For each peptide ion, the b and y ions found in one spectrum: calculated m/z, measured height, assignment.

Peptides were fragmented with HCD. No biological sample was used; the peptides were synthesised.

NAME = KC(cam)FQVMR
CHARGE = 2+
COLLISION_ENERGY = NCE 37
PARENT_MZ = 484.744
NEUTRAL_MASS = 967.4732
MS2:
• 175.119	26 y1+
• 289.133	15 b2+
• 306.159	8 y2+
• 405.228	8 y3+
• 533.286	17 y4+
• 663.328	4 b5+
• 680.355	59 y5+
• 840.385	100 y6+

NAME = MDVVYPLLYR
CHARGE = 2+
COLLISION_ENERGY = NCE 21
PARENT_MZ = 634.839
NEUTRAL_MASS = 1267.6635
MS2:
• 175.119	1 y1+
• 247.075	31 b2+
• 331.205	1 y5++
• 338.182	4 y2+
• 346.143	64 b3+
• 412.737	6 y6++
• 445.212	39 b4+
• 451.266	2 y3+
• 511.805	8 y8++
• 564.350	2 y4+
• 608.275	24 b5+
• 661.403	87 y5+
• 824.466	100 y6+
• 923.535	49 y7+
• 931.496	2 b8+
• 1022.603	14 y8+
• 1137.630	9 y9+

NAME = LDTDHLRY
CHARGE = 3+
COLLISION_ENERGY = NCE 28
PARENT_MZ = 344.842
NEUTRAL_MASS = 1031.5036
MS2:
• 182.081	3 y1+
• 229.118	3 b2+
• 294.666	40 y4++
• 338.182	13 y2+
• 352.180	23 y5++
• 402.704	36 y6++
• 451.266	26 y3+
• 460.217	100 y7++
• 582.252	1 b5+
• 588.325	25 y4+
• 703.352	20 y5+